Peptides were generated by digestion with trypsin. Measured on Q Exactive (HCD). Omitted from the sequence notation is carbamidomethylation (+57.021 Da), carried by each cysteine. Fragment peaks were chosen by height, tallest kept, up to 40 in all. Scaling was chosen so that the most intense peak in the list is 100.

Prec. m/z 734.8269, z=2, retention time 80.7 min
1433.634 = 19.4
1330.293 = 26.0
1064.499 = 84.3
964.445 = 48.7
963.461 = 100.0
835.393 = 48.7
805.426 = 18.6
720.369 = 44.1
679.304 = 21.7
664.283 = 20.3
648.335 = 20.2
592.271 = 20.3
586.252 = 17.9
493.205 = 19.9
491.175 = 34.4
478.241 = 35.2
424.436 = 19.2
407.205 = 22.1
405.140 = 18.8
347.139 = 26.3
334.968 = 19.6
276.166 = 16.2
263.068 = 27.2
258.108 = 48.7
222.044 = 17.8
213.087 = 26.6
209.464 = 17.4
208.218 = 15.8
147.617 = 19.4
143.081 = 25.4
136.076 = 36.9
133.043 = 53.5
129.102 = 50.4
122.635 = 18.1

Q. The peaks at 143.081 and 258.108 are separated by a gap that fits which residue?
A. Peak-to-peak difference 115.027; matches aspartate (D), residue mass 115.027.

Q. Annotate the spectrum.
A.
ion	m/z
b2	143.081
b3	258.108
y2	276.166
internal-DMTG	405.140
y3	407.205
y4	478.241
y6	720.369
y7	835.393

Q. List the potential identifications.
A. {"AADMTGSDIEAMTR": "very strong, 99%"}

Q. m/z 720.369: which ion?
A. The peak at m/z 720.369 comes from y6, that is, the last 6 residues (IEAMTR), charge 1+.

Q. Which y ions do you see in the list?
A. y2, y3, y4, y6 and y7.

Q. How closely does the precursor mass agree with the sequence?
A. By calculation the m/z is 734.8240, which means an error of +4.0 ppm.